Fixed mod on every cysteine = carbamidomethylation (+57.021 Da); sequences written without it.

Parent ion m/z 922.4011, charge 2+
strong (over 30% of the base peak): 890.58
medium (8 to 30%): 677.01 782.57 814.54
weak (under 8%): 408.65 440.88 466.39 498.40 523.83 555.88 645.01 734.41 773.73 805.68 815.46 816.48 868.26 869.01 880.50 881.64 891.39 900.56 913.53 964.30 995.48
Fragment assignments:
y(7): 880.50
y(7)^2+: 440.88
y(8)^2+: 498.40
y(11)^2+: 677.01
y(13)^2+: 814.54
b(8): 964.30
parent-H2O^2+: 913.53
Sequence: TDCDIEDDRLAAM[+15.9949]FR, 90%
Elemental formula: C74H118N22O29S2; Precursor mass error: -0.0 ppm; Explained intensity: 21%; Bond coverage: 4 of 14; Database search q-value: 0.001; Protein: Acetyl-CoA carboxylase 1 (ACACA, Q13085); Residues: 1295-1309; Order taken from the database: T1-D2, C3-D4, I5-D7, R9-R15

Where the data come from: organism=Homo sapiens. Recorded for this sample: strain: 293T; material: cell lysate; extract: streptavidin affinity purification. Protein cleavage by trypsin. Acquisition instrument: LTQ Orbitrap Velos. Fragments were measured at unit resolution, so match them within 0.5 m/z.